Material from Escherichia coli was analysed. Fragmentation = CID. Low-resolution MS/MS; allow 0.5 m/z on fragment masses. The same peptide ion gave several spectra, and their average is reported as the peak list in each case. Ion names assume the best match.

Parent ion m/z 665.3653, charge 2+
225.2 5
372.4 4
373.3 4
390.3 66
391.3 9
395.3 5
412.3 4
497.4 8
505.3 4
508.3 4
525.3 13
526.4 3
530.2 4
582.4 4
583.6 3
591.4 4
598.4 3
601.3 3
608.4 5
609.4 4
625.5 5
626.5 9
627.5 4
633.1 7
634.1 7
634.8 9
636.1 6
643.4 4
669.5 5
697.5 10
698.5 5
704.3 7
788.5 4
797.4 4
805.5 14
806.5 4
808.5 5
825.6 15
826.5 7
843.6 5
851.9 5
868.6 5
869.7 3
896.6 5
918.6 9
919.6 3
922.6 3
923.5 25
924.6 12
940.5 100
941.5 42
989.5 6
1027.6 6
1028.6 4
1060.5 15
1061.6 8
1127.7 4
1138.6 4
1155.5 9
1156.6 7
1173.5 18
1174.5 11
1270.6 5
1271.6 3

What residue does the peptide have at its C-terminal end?
The residue is arginine (R).

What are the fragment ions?
* 390.3 = y3+
* 505.3 = y4+
* 633.1 = y5+
* 704.3 = y6+
* 805.5 = y7+
* 918.6 = y8+
* 989.5 = y9+
* 1060.5 = y10+
* 1173.5 = y11+
* 412.3 = b4+
* 525.3 = b5+
* 626.5 = b6+
* 697.5 = b7+
* 825.6 = b8+
* 940.5 = b9+
* 1027.6 = b10+
* 1155.5 = b11+
* 395.3 = b4-NH3+
* 508.3 = b5-NH3+
* 608.4 = b6-H2O+
* 808.5 = b8-NH3+
* 922.6 = b9-H2O+
* 923.5 = b9-NH3+
* 1138.6 = b11-NH3+
* 497.4 = a5+
* 598.4 = a6+
* 391.3 = y3+ isotope
* 526.4 = b5+ isotope
* 627.5 = b6+ isotope
* 698.5 = b7+ isotope
* 806.5 = y7+ isotope
* 826.5 = b8+ isotope
* 919.6 = y8+ isotope
* 924.6 = b9-NH3+ isotope
* 941.5 = b9+ isotope
* 1028.6 = b10+ isotope
* 1061.6 = y10+ isotope
* 1174.5 = y11+ isotope

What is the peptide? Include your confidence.
* RLAAITAQDSQR (0.99)

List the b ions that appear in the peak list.
b4, b5, b6, b7, b8, b9, b10 and b11.

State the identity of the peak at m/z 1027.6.
At m/z 1027.6 the ion is b10+, which denotes the first 10 residues (RLAAITAQDS), charge 1+.

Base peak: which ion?
That peak, m/z 940.5, is b9+: the first 9 residues (RLAAITAQD), charge 1+.